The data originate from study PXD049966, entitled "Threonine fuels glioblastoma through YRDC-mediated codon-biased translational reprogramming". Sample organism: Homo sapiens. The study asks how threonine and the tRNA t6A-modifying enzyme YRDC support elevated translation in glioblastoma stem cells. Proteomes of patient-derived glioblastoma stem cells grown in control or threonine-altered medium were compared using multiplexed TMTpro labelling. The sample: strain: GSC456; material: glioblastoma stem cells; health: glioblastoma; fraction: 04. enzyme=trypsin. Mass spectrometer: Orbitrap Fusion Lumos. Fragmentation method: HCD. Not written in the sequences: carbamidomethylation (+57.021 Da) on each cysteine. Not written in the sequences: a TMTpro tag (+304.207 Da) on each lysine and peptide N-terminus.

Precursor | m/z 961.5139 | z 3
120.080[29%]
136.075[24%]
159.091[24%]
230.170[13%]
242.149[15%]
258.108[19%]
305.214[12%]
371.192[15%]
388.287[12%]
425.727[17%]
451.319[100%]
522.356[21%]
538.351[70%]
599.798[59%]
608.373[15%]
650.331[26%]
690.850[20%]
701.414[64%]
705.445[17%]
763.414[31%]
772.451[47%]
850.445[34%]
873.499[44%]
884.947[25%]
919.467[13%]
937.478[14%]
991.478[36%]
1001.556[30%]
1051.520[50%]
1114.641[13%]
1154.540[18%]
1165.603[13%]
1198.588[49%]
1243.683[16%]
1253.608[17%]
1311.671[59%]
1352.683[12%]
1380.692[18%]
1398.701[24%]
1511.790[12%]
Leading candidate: TEDLSSNFLSLQEIQTAYSK
ID confidence: 99%
Competing matches: -
Matched intensity: 73%
Cleavages seen: 17 of 19
Measured neutral mass: 2881.520 Da
Stretches of unproven order: T1-D3
Assigned peaks:
120.080[29%] <immonium F>
136.075[24%] <immonium Y>
159.091[24%] <unknown>
230.170[13%] <unknown>
242.149[15%] <internal-LQ>
258.108[19%] <internal-QE>
305.214[12%] <intact tag>
371.192[15%] <internal-LQE>
388.287[12%] <unknown>
425.727[17%] <unknown>
451.319[100%] <y1>
522.356[21%] <unknown>
538.351[70%] <y2>
599.798[59%] <unknown>
608.373[15%] <unknown>
650.331[26%] <b3>
690.850[20%] <unknown>
701.414[64%] <y3>
705.445[17%] <unknown>
763.414[31%] <b4>
772.451[47%] <y4>
850.445[34%] <b5>
873.499[44%] <y5>
884.947[25%] <unknown>
919.467[13%] <b6-H2O>
937.478[14%] <b6>
991.478[36%] <unknown>
1001.556[30%] <y6>
1051.520[50%] <b7>
1114.641[13%] <y7>
1154.540[18%] <unknown>
1165.603[13%] <y18-H2O++>
1198.588[49%] <b8>
1243.683[16%] <y8>
1253.608[17%] <unknown>
1311.671[59%] <b9>
1352.683[12%] <unknown>
1380.692[18%] <b10-H2O>
1398.701[24%] <b10>
1511.790[12%] <b11>